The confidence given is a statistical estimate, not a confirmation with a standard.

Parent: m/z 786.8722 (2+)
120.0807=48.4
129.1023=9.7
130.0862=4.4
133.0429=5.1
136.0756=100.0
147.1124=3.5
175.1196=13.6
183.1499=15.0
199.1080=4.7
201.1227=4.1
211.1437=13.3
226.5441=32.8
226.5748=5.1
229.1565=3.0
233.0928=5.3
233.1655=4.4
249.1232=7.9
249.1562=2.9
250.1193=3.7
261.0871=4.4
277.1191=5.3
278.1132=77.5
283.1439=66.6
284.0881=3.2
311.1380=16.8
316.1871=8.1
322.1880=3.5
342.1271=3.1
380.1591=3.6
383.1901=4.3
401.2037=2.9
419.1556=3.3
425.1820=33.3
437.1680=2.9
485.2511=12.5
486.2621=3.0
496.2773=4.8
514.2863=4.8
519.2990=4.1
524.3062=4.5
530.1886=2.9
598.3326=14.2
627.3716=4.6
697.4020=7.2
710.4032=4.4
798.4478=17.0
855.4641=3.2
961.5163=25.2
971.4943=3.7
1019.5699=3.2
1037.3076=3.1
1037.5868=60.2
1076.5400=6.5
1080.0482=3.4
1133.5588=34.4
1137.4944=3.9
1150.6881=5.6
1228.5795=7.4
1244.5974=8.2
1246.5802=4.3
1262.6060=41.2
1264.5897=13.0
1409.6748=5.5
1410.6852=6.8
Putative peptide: YFEGDYTVIYFR (likely); or YFEGDYTVLYFR (long shot)
Leucine and isoleucine cannot be told apart here.
Fragment annotation for the leading candidate: 175.1196 = y1, 322.1880 = y2, 485.2511 = y3, 598.3326 = y4, 697.4020 = y5, 798.4478 = y6, 961.5163 = y7, 1076.5400 = y8, 1133.5588 = y9, 1262.6060 = y10, 1409.6748 = y11, 311.1380 = b2, 1244.5974 = y10-H2O, 283.1439 = a2, 201.1227 = int TV, 249.1232 = int FE-CO, 277.1191 = int FE, 437.1680 = int GDYT, 120.0807 = imm F, 136.0756 = imm Y, 1410.6852 = y11 13C

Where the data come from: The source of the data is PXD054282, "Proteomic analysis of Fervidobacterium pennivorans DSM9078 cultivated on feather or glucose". Sample organism: Fervidobacterium pennivorans DSM 9078. Experimental condition: strain: DSM 9078; genome: CP003260. Digestion protease: trypsin. Acquired on Orbitrap Exploris 480.